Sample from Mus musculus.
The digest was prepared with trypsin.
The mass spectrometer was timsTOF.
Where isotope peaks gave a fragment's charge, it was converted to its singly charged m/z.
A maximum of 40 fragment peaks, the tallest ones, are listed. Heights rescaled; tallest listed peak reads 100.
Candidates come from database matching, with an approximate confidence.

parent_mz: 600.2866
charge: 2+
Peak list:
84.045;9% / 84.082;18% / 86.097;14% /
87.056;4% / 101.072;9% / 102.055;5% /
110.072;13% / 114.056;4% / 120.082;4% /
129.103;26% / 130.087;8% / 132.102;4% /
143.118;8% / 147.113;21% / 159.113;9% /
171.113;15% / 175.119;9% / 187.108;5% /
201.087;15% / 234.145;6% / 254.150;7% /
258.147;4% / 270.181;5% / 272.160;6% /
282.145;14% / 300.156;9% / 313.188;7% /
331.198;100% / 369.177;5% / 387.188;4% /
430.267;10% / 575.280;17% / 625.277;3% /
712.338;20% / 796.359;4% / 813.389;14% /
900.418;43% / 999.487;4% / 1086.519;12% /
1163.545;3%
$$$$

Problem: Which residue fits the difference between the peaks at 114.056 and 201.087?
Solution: The match is serine (S): gap 87.031, residue mass 87.032.

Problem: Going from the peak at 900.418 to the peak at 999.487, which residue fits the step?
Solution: Between the peaks lies a gap of 99.069, matching valine (V), for which the residue mass is 99.068.

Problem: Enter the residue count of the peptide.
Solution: Its length is 11 residues.

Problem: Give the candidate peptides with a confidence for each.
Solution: [+42.0106]-ASVSTHGNQEK
Match confidence: 0.99

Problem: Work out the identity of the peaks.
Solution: 900.418 y8; 129.103 y1-H2O; 147.113 y1; 712.338 y6; 84.082 imm K-NH3; 575.280 y5; 201.087 b2; 282.145 b3-H2O; 813.389 y7; 110.072 imm H; 1086.519 y10; 84.045 imm E-H2O; 159.113 int SV-CO; 300.156 b3; 101.072 imm Q; 130.087 y1-NH3; 272.160 a3; 187.108 int SV; 102.055 imm E; 369.177 b4-H2O; 999.487 y9; 796.359 b8; 387.188 b4; 114.056 b1; 258.147 y2-H2O; 87.056 imm N

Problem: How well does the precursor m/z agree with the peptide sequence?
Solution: Calculated m/z 600.2862 implies an error of +0.7 ppm.